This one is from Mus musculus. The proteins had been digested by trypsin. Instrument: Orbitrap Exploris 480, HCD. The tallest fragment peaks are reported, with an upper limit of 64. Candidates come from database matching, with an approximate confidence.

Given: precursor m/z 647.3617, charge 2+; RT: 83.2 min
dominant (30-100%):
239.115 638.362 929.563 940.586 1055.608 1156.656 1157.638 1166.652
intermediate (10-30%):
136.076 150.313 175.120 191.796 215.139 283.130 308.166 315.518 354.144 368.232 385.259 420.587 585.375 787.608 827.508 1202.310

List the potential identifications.
HTDLEITVPIR (0.99)

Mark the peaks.
- y1+, 175.12
- y3+, 385.26
- y5+, 585.38
- y7+, 827.51
- y8+, 940.59
- y9+, 1055.61
- y10+, 1156.66
- b2+, 239.12
- b3+, 354.14
- y3-NH3+, 368.23
- parent-H2O++, 638.36
- internal IT, 215.14

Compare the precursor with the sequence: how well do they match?
Taking 647.3617 as the calculated m/z, the error equals 0.0 ppm.

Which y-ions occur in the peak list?
y1, y3, y5, y7, y8, y9 and y10.

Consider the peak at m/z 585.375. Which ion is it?
Peak at m/z 585.375, assigned y5+: the last 5 residues (TVPIR), charge 1+.

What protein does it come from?
Phosphoinositide 3-kinase adapter protein 1 (Pik3ap1, Q9EQ32), residues 670 to 680.